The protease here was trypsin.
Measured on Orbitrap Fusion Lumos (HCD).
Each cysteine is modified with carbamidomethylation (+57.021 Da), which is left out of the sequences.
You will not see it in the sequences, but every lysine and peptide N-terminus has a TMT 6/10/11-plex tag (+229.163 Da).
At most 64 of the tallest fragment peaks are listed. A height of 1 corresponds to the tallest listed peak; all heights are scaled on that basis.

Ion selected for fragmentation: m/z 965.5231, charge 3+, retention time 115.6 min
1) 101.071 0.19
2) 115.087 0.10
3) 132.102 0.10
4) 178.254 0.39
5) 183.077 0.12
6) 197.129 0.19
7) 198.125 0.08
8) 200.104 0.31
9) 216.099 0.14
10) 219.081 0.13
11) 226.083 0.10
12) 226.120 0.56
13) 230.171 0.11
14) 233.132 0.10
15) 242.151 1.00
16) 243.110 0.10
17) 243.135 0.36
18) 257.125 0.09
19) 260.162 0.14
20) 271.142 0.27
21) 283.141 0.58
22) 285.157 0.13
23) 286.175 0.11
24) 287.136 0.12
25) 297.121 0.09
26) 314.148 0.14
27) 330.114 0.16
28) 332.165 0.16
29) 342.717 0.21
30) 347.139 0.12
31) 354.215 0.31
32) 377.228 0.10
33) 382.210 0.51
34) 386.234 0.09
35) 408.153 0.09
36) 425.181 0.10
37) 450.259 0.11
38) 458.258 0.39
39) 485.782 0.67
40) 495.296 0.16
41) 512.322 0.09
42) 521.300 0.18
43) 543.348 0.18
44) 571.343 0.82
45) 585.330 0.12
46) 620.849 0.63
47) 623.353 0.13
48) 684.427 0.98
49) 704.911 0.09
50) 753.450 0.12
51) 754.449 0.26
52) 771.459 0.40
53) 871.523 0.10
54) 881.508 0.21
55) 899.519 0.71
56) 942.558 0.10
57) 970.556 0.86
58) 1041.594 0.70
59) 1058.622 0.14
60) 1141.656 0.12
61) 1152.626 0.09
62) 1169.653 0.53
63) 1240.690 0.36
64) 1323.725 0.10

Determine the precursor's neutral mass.
A neutral mass of 2893.547 Da follows from (m/z − 1.00728) × 3.

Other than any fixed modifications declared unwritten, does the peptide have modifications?
Yes, the peptide bears oxidation on M11.

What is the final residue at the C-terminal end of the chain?
L/I (leucine or isoleucine).

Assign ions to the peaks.
| m/z | ion |
|---|---|
| 101.071 | immonium Q |
| 132.102 | y1 |
| 198.125 | int. QP-CO |
| 200.104 | int. QA |
| 216.099 | int. SQ |
| 219.081 | int. AM(ox) |
| 226.120 | int. QP |
| 230.171 | cleaved tag |
| 242.151 | y2-H2O |
| 243.110 | int. NQ |
| 243.135 | y2-NH3 |
| 257.125 | int. QQ |
| 260.162 | y2 |
| 271.142 | int. QAA |
| 283.141 | int. PQG |
| 285.157 | int. QGV |
| 287.136 | int. SQA |
| 314.148 | int. QAN |
| 332.165 | int. AM(ox)L |
| 347.139 | int. QAM(ox) |
| 382.210 | int. PQGV |
| 458.258 | b2 |
| 495.296 | int. PQGVL |
| 543.348 | a3 |
| 571.343 | b3 |
| 623.353 | int. PQGVLQ |
| 684.427 | b4 |
| 753.450 | b5-H2O |
| 754.449 | y7 |
| 771.459 | b5 |
| 871.523 | a6 |
| 881.508 | b6-H2O |
| 899.519 | b6 |
| 942.558 | a7 |
| 970.556 | b7 |
| 1041.594 | b8 |
| 1141.656 | a9 |
| 1152.626 | b9-NH3 |
| 1169.653 | b9 |
| 1240.690 | b10 |
| 1323.725 | b11-CH4SO |

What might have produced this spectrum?
NNILSQAAQAM(ox)LAQANQQPQGVLQL
Assignment confidence: 0.98
Runners-up: none

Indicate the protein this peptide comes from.
Flagellin (Dhaf_4189, B8FTV4), residues 359 to 383.

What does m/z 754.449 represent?
m/z 754.449, ion y7, the last 7 residues (PQGVLQL), charge 1+.

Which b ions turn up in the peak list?
b2, b3, b4, b5, b6, b7, b8, b9 and b10.

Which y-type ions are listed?
y1, y2 and y7.